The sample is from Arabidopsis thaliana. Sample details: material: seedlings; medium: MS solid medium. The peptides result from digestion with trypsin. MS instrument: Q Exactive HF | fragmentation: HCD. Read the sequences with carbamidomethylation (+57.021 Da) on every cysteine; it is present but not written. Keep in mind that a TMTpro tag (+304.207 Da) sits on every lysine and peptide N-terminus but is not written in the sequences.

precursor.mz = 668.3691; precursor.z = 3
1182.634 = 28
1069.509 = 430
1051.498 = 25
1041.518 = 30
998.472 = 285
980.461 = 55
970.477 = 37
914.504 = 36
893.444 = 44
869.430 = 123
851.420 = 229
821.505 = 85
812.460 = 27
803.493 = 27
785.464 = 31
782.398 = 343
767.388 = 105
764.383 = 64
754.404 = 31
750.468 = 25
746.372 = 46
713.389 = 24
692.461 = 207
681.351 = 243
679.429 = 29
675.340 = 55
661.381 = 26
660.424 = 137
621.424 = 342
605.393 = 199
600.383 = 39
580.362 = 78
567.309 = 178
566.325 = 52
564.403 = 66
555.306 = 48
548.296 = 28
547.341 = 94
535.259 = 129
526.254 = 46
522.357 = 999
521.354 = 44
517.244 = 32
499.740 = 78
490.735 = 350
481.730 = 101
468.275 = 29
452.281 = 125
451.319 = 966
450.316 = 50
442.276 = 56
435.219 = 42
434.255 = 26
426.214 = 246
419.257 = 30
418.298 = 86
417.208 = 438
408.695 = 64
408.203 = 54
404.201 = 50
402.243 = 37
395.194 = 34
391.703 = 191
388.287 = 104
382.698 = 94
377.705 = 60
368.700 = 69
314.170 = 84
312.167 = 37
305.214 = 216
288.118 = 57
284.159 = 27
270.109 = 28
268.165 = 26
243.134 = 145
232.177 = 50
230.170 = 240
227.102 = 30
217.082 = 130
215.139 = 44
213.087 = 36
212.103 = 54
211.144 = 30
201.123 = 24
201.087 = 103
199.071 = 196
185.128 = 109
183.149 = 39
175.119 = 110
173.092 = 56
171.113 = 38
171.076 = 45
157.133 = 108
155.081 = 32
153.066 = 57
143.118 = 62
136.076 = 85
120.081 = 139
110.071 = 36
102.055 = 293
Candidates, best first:
1. FDNTSEALEAVAK 99%
Calculated monoisotopic mass: 2002.0868 Da
Precursor error: -0.7 ppm
Cleavages seen: 12 of 12
Protein's organism: Arabidopsis thaliana
Marked peaks: [(102.055, "imm. E"), (120.081, "imm. F"), (143.118, "int. AV-CO"), (157.133, "int. AL-CO"), (171.113, "int. AV"), (173.092, "int. EA-CO"), (185.128, "int. AL"), (199.071, "int. SE-H2O"), (201.087, "int. EA"), (215.139, "int. LE-CO"), (217.082, "int. SE"), (243.134, "int. LE"), (270.109, "int. SEA-H2O"), (288.118, "int. SEA"), (305.214, "cleaved tag"), (314.170, "int. EAL"), (451.319, "y1"), (452.281, "b1"), (522.357, "y2"), (567.309, "b2"), (621.424, "y3"), (681.351, "b3"), (692.461, "y4"), (754.404, "a4"), (764.383, "b4-H2O"), (782.398, "b4"), (803.493, "y5-H2O"), (821.505, "y5"), (851.420, "b5-H2O"), (869.430, "b5"), (970.477, "a6"), (980.461, "b6-H2O"), (998.472, "b6"), (1041.518, "a7"), (1051.498, "b7-H2O"), (1069.509, "b7")]